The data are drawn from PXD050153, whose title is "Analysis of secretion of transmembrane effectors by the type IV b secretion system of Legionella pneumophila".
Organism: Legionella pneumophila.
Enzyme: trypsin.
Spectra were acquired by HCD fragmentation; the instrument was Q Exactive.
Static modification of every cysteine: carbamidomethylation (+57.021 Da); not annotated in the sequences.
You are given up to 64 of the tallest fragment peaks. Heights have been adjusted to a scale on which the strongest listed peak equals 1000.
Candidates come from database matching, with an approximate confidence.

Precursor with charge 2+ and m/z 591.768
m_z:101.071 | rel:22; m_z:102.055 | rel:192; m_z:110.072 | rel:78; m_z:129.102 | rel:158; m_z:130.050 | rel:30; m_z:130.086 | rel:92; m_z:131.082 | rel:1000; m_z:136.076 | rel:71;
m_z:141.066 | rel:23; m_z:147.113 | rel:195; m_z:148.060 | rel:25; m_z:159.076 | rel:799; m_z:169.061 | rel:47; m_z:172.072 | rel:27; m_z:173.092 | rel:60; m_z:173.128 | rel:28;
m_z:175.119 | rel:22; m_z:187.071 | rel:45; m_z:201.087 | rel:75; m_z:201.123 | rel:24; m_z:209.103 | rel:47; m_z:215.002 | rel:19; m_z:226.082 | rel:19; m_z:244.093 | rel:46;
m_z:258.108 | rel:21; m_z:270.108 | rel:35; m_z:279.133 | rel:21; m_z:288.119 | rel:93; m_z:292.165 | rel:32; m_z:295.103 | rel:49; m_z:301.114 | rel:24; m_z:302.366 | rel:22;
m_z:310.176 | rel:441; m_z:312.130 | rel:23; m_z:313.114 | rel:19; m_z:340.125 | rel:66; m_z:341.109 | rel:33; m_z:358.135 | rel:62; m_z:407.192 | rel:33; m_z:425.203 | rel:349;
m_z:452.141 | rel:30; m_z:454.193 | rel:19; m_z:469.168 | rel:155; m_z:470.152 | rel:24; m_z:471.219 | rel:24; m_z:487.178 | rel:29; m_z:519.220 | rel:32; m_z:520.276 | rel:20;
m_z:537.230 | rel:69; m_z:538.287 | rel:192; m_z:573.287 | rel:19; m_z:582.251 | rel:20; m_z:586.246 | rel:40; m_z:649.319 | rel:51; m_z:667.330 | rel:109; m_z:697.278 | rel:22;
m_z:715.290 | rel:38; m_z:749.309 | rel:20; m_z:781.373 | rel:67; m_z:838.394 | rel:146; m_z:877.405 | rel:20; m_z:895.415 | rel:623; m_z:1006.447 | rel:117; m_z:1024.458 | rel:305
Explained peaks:
m/z 102.055: E immonium
m/z 129.102: y1-H2O+
m/z 130.086: y1-NH3+
m/z 131.082: a2+
m/z 136.076: Y immonium
m/z 141.066: b2-H2O+
m/z 147.113: y1+
m/z 159.076: b2+
m/z 169.061: int. EG-H2O
m/z 172.072: int. GN
m/z 173.092: int. AE-CO
m/z 187.071: int. EG
m/z 201.087: int. AE
m/z 226.082: int. NE-H2O
m/z 244.093: int. NE
m/z 258.108: int. AEG
m/z 270.108: b3-H2O+
m/z 288.119: b3+
m/z 292.165: y2-H2O+
m/z 301.114: int. GNE
m/z 310.176: y2+
m/z 358.135: int. EGGN
m/z 407.192: y3-H2O+
m/z 425.203: y3+
m/z 520.276: y4-H2O+
m/z 538.287: y4+
m/z 649.319: y5-H2O+
m/z 667.330: y5+
m/z 781.373: y6+
m/z 838.394: y7+
m/z 877.405: y8-H2O+
m/z 895.415: y8+
m/z 1006.447: y9-H2O+
m/z 1024.458: y9+
Best candidate: SAEGGNEIDYK, probability 99%
Theoretical neutral mass: 1181.5200 Da
Intensity explained: 84%
Protein match: Small ribosomal subunit protein bS18 (rpsR, Q5ZV49)